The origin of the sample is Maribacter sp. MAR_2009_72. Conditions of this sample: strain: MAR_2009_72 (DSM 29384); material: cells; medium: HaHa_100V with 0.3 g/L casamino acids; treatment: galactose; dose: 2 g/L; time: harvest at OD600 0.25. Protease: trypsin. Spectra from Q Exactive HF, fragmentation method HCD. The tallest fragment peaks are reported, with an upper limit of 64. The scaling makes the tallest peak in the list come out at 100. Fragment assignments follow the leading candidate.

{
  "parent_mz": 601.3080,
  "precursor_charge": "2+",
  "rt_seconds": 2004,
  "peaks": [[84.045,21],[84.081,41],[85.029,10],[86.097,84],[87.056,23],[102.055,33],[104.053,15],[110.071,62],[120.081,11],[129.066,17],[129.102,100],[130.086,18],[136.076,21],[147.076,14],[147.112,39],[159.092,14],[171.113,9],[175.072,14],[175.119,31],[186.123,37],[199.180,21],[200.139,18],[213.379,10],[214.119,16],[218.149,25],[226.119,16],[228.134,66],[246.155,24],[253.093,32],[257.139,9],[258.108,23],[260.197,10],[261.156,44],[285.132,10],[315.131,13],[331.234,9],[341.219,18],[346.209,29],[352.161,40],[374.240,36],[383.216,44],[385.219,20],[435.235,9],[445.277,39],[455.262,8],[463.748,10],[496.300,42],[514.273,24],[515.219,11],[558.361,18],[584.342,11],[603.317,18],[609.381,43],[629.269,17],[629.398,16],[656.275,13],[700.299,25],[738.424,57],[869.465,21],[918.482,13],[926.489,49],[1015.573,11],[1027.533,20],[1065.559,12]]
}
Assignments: 175.12 y1, 246.16 y2, 383.22 y3, 496.30 y4, 609.38 y5, 738.42 y6, 869.47 y7, 435.24 y7++, 926.49 y8, 463.75 y8++, 1027.53 y9, 514.27 y9++, 175.07 b2, 258.11 b3-H2O, 315.13 b4-H2O, 147.08 a2, 84.05 imm(E-H2O), 86.10 imm(L/I), 102.06 imm(E), 104.05 imm(M), 110.07 imm(H)
ID: SSTGMELLHAR
Match confidence: 99%
Next best: -
Mods: none
Chemical formula: C49H84N16O17S
Monoisotopic mass: 1200.5921 Da
Error: +7.8 ppm
Matched intensity: 40%
Bonds covered: 9 of 10
Stretches of unproven order: none